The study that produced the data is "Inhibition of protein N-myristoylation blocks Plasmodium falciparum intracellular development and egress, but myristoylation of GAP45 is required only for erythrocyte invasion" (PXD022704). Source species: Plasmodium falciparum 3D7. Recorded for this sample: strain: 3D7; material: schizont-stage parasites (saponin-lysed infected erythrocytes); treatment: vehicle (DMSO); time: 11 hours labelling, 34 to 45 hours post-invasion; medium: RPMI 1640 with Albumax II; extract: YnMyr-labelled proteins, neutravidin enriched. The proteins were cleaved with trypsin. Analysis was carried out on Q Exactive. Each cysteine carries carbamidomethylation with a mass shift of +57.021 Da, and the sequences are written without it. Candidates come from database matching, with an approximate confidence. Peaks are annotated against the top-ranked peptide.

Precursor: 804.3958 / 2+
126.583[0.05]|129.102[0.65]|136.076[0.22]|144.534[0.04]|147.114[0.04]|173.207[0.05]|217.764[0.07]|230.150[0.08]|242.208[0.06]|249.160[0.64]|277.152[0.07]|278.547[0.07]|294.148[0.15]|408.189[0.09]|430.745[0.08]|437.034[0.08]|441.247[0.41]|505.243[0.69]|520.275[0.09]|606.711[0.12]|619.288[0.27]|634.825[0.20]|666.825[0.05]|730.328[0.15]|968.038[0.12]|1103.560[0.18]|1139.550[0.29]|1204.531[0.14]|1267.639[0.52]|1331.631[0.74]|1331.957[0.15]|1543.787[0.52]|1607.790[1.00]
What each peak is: 1607.790 (parent); 1331.631 (y11); 505.243 (y4); 129.102 (y1-H2O); 249.160 (a2); 1267.639 (y11-CH4SO); 441.247 (y4-CH4SO); 619.288 (y5); 136.076 (imm Y); 1103.560 (b9); 294.148 (y2); 730.328 (y6-NH3); 408.189 (y3); 520.275 (b4); 230.150 (y2-CH4SO); 277.152 (b2); 147.114 (y1)
Best hit: YIKDNNLQNPNM[Oxidation]K, secure
Elemental formula: C68H110N20O23S
Theoretical neutral mass: 1606.7773 Da
Intensity explained: 74%
Source protein: SWIB/MDM2 domain-containing protein (PF3D7_0518200, C0H4E7)
Position in protein: 82-94
Organism: Plasmodium falciparum
Measured neutral mass: 1606.777 Da
Order not fixed by the main ion series: Y1-I2, K3-D4, N5-Q8